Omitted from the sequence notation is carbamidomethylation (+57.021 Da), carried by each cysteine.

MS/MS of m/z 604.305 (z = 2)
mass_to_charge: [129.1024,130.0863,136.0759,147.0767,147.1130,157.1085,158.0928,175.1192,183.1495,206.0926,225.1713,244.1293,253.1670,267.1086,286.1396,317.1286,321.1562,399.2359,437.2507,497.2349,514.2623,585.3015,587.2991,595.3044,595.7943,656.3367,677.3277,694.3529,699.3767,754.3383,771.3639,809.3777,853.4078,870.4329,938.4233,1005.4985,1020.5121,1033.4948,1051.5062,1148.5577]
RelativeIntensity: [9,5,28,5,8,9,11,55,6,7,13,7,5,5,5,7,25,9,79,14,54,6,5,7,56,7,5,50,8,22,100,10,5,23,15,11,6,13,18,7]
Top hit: RLEDAADVYR, probability 99%
Mods: none | Formula: C51H82N16O18 | Monoisotopic mass: 1206.5993 Da | Bonds covered: 9 of 9 | Organism: Homo sapiens | Neutral mass: 1206.595 Da
Assigned peaks:
175.1192: y1
437.2507: y3
694.3529: y6
809.3777: y7
938.4233: y8
1051.5062: y9
399.2359: b3
514.2623: b4
585.3015: b5
656.3367: b6
771.3639: b7
870.4329: b8
1033.4948: b9
157.1085: y1-H2O
158.0928: y1-NH3
321.1562: y2-NH3
677.3277: y6-NH3
253.1670: b2-NH3
497.2349: b4-NH3
754.3383: b7-NH3
853.4078: b8-NH3
1005.4985: a9
595.3044: p-H2O++
595.7943: p-NH3++
286.1396: internal ADV
136.0759: imm. Y

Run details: The sample was obtained from Homo sapiens. The fragments were produced by HCD.